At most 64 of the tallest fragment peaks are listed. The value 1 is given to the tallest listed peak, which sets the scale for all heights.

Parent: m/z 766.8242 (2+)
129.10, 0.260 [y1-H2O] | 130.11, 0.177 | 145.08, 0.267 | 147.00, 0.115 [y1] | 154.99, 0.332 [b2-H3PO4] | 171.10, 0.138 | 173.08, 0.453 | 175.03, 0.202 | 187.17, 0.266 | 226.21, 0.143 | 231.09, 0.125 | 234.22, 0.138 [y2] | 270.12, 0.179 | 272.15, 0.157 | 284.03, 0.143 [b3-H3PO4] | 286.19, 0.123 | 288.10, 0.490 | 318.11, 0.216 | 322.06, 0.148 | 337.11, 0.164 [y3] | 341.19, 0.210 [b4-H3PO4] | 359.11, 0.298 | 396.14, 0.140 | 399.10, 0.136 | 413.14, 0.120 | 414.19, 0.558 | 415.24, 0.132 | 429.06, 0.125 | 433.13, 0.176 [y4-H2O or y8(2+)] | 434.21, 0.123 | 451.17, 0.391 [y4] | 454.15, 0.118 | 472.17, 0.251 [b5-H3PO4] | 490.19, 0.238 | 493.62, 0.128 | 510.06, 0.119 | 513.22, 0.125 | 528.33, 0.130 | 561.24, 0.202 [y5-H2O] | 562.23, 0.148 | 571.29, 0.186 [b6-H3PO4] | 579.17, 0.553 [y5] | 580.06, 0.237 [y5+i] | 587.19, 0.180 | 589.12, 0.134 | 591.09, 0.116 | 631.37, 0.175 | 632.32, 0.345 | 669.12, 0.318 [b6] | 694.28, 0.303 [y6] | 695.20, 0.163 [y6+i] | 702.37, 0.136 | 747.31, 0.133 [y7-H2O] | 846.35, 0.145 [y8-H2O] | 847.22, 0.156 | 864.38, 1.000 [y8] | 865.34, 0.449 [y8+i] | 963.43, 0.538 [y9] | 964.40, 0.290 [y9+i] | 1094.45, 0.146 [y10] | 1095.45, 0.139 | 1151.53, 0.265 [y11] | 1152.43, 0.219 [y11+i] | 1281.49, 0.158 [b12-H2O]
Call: AT(ph)EGMVVADKNCSK
Match confidence: 99%
Formula: C58H102N17O25PS2
Precursor error: -4.8 ppm
Protein's organism: Mus musculus
Neutral mass: 1531.634 Da
Stretches of unproven order: A1-E3, V7-A8

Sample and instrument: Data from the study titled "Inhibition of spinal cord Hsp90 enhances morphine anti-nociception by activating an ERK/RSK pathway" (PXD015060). Derived from Mus musculus. The sample: material: spinal cord lysate; extract: SDS-PAGE gel slice, in-gel trypsin digest. MS instrument: Orbitrap Fusion Lumos. MS2 resolution: low (0.5 m/z tolerance).